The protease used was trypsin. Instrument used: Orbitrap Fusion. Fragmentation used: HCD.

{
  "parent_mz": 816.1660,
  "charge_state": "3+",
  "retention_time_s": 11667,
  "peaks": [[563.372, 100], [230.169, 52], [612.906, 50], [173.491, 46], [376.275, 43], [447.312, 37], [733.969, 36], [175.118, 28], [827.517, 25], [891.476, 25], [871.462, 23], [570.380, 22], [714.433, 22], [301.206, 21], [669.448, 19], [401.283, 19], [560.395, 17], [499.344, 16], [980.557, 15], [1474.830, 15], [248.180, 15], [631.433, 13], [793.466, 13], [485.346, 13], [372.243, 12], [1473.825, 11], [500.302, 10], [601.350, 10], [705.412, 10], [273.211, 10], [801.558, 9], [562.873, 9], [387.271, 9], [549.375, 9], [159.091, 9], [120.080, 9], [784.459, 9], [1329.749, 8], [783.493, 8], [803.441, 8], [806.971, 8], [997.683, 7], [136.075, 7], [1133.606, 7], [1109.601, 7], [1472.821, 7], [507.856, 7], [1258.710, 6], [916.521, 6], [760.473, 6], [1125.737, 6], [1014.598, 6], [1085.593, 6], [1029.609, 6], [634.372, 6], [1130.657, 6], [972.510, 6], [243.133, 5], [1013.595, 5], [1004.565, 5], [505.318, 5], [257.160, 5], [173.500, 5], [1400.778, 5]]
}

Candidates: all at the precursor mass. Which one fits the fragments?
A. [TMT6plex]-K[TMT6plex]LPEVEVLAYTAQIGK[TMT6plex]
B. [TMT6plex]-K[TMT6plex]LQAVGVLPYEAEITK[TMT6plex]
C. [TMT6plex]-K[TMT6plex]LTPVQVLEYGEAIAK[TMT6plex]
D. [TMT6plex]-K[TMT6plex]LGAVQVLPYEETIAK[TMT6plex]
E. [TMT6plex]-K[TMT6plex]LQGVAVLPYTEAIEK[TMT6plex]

C = [TMT6plex]-K[TMT6plex]LTPVQVLEYGEAIAK[TMT6plex].

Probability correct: 0.99
Peak identities:
563.372 → b6++
230.169 → intact tag
612.906 → b7++
376.275 → y1
447.312 → y2
733.969 → b9++
669.448 → b8++
401.283 → b3++
560.395 → y3
499.344 → b5++
980.557 → y7
631.433 → y4
801.558 → b3
997.683 → b5
136.075 → Y immonium
1109.601 → y8
760.473 → y5
1125.737 → b6
243.133 → int. LE
Looks chimeric with: [TMT6plex]-AAQTLLWTELVR/2 at m/z 815.48, with y1 175.118, b2 372.243, y3 387.271, b3 500.302, b4 601.350, b5 714.433, y6 803.441, b6 827.517, y7 916.521, b7 1013.595, y8 1029.609, y9 1130.657, y10 1258.710, y11 1329.749